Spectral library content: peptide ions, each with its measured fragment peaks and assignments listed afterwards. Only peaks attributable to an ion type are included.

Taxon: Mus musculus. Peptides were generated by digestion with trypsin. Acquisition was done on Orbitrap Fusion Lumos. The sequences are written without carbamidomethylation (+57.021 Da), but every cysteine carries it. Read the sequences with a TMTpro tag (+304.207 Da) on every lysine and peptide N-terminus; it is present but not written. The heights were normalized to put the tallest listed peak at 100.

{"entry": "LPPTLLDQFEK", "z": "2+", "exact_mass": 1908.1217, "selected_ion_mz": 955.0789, "ions": [[101.072, 8, "immonium Q"], [102.055, 7, "immonium E"], [120.081, 19, "immonium F"], [296.162, 9, "PPT internal"], [305.215, 64, "tag ion"], [312.192, 4, "PTL internal"], [390.305, 66, "a1"], [409.249, 8, "PPTL internal"], [418.301, 100, "b1"], [451.322, 35, "y1"], [522.332, 11, "PPTLL internal"], [580.365, 14, "y2"], [637.361, 21, "PPTLLD internal"], [713.450, 4, "b4"], [727.433, 12, "y3"], [746.424, 6, "y10++"], [838.463, 6, "y4-NH3"], [855.491, 9, "y4"], [970.525, 11, "y5"], [1083.609, 6, "y6"], [1491.830, 5, "y10"]]}
Probability: 0.90

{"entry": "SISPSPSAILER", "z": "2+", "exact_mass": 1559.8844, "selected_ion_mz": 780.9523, "ions": [[158.094, 24, "y1-NH3"], [175.119, 100, "y1"], [238.119, 20, "PSA-H2O internal"], [256.129, 27, "PSA internal"], [305.215, 42, "tag ion"], [392.246, 92, "b1"], [400.220, 22, "y3-NH3"], [505.330, 33, "b2"], [553.297, 18, "PSPSAI internal"], [592.366, 47, "b3"], [601.365, 19, "y5"], [768.428, 31, "y7-NH3"], [776.447, 43, "b5"], [785.460, 45, "y7"], [969.539, 99, "y9"], [1031.578, 22, "b8"], [1056.569, 46, "y10"], [1169.670, 30, "y11"]]}
Probability: 0.99